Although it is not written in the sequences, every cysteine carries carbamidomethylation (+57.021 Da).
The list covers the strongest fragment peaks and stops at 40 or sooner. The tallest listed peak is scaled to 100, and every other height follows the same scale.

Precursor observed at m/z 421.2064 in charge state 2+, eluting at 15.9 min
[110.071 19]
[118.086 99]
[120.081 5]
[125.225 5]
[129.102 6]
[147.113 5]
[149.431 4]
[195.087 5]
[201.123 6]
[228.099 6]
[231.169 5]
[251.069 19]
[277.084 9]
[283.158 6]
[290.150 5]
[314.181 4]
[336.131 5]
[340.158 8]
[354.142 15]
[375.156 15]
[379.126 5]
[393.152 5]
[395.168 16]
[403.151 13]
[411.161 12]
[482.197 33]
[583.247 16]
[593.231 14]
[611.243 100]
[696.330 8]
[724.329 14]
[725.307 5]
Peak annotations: y1 = 118.086; y2 = 231.169; b3 = 354.142; b4 = 411.161; b5 = 482.197; b6 = 611.243; b7 = 724.329; b3-H2O = 336.131; b4-H2O = 393.152; b6-H2O = 593.231; a6 = 583.247; a7 = 696.330; int HG = 195.087; int HGAE = 395.168; imm(H) = 110.071
Leading candidate: TDHGAEIV
Reliability: confident
Elemental formula: C35H56N10O14 | Monoisotopic mass: 840.3977 Da | Precursor mass error: +0.6 ppm | Bonds covered: 5 of 7 | Organism: Homo sapiens | Termini: one end was not made by the enzyme | Stretches of unproven order: T1-H3

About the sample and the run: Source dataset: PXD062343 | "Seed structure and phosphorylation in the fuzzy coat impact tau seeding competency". The sample is from Homo sapiens. Experimental condition: treatment: CK1 delta kinase. The protein sample was treated with trypsin for digestion. MS/MS on Orbitrap Exploris 480, fragmentation by HCD.